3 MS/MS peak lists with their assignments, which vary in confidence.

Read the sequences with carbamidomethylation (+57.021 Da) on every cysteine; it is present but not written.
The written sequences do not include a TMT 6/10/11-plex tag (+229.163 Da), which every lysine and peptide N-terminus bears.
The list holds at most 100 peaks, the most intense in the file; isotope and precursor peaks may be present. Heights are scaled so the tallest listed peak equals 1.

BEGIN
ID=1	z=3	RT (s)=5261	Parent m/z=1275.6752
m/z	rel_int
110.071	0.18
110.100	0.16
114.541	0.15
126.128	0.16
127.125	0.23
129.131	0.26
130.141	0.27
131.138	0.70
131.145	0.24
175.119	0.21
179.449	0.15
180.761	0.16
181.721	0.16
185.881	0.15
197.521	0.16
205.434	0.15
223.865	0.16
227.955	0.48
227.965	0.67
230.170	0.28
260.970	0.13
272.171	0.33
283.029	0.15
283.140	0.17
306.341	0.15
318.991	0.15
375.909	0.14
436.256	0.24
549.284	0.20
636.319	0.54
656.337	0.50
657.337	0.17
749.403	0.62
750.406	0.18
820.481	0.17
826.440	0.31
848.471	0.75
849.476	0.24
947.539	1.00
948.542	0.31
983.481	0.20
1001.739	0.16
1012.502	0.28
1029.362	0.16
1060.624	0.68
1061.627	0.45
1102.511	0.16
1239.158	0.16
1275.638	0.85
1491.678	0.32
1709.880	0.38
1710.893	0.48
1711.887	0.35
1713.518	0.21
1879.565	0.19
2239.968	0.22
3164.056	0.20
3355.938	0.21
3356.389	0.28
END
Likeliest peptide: NYEIVVLPFNSQGPGPATPPAAVYVGEAVPTGEPR as its M+2 isotope
Posterior probability: 0.85
Also possible: none of these, 0.15
Ion assignments:
- 126.128: tag reporter
- 127.125: tag reporter
- 129.131: tag reporter
- 130.141: tag reporter
- 131.138: tag reporter
- 131.145: tag reporter
- 175.119: y_1
- 230.170: tag ion
- 272.171: y_2
- 283.140: int QGP
- 436.256: int PPAAV
- 636.319: b_3
- 656.337: y_6
- 657.337: y_6 13C
- 749.403: b_4
- 750.406: b_4 13C
- 820.481: a_5
- 826.440: y_8
- 848.471: b_5
- 849.476: b_5 13C
- 947.539: b_6
- 948.542: b_6 13C
- 1012.502: y_10
- 1060.624: b_7
- 1061.627: b_7 13C
- 1709.880: y_17
- 1710.893: y_17 13C
- 1711.887: y_17 13C2

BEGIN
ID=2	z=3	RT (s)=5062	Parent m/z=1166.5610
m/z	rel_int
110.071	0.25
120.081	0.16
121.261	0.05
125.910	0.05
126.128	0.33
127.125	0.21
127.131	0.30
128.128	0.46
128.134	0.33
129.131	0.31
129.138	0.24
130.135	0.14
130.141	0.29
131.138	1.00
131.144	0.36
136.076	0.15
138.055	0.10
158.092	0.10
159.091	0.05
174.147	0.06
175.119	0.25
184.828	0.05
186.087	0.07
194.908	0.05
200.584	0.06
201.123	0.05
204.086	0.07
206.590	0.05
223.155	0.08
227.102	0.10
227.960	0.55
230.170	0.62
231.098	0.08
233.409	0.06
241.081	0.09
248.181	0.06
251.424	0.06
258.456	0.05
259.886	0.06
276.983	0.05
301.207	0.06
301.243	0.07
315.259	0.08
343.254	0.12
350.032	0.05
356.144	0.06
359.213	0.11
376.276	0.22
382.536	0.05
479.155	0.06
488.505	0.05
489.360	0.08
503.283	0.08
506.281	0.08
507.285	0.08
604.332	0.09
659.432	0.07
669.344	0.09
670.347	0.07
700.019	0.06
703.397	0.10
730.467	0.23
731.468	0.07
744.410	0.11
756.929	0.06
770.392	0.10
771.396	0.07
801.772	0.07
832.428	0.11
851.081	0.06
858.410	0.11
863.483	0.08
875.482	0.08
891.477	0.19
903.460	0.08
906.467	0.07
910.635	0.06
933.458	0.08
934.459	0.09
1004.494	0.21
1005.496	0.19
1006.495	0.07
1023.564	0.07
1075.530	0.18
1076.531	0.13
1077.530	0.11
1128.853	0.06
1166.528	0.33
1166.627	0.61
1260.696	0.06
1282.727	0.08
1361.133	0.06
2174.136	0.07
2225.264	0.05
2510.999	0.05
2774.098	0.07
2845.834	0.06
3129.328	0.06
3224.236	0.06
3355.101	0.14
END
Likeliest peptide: EFYTYAAPEEEFADQEATEHIASM[Oxidation]LK as its M+3 isotope
Posterior probability: 0.55
Also possible: EFYTYAAPEEEFADQ[Deamidated]EATEHIASM[Oxidation]LK as its M+2 isotope, 0.25; EFYTYAAP[Oxidation]EEEFADQEATEHIASMLK as its M+3 isotope, 0.05; none of these, 0.15
Ion assignments (top candidate):
- 110.071: imm. H
- 120.081: imm. F
- 126.128: tag reporter
- 127.125: tag reporter
- 127.131: tag reporter
- 128.128: tag reporter
- 128.134: tag reporter
- 129.131: tag reporter
- 129.138: tag reporter
- 130.135: tag reporter
- 130.141: tag reporter
- 131.138: tag reporter
- 131.144: tag reporter
- 136.076: imm. Y
- 230.170: tag ion
- 356.144: int PEE
- 359.213: b_1
- 376.276: y_1
- 489.360: y_2
- 506.281: b_2
- 507.285: b_2 13C
- 659.432: y_4-CH4SO
- 669.344: b_3
- 670.347: b_3 13C
- 730.467: y_5-CH4SO
- 731.468: y_5-CH4SO 13C
- 770.392: b_4
- 771.396: b_4 13C
- 933.458: b_5
- 934.459: b_5 13C
- 1004.494: b_6
- 1005.496: b_6 13C
- 1006.495: b_6 13C2
- 1075.530: b_7
- 1076.531: b_7 13C
- 1077.530: b_7 13C2

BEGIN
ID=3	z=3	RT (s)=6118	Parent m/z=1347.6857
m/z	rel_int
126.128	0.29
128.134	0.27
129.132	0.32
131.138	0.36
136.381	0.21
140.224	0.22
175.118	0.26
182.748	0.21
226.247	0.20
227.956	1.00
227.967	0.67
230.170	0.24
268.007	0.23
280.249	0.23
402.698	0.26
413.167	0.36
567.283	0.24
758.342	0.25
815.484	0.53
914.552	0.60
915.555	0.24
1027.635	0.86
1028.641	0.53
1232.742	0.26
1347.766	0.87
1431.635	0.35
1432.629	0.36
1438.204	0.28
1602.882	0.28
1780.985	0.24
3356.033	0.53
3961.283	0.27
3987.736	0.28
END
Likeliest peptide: TVSGIQVIPAEDVASIEDIITIDPDCYELDLNHR as its M+1 isotope
Posterior probability: 0.60
Also possible: none of these, 0.40
Ion assignments:
- 126.128: tag reporter
- 128.134: tag reporter
- 129.132: tag reporter
- 131.138: tag reporter
- 175.118: y_1
- 230.170: tag ion
- 413.167: int PAED
- 815.484: b_6
- 914.552: b_7
- 915.555: b_7 13C
- 1027.635: b_8
- 1028.641: b_8 13C
- 1431.635: y_11
- 1432.629: y_11 13C

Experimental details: The specimen is from Drosophila melanogaster. Sample conditions: material: embryos; time: 18-24 h after egg laying; extract: anti-HA immunoprecipitation; mixed conditions: BRWD3-HA IP and Oregon-R control IP, 3 replicates each. The digesting enzyme was trypsin. The peptide ions were fragmented by HCD; the mass spectrometer was Orbitrap Fusion.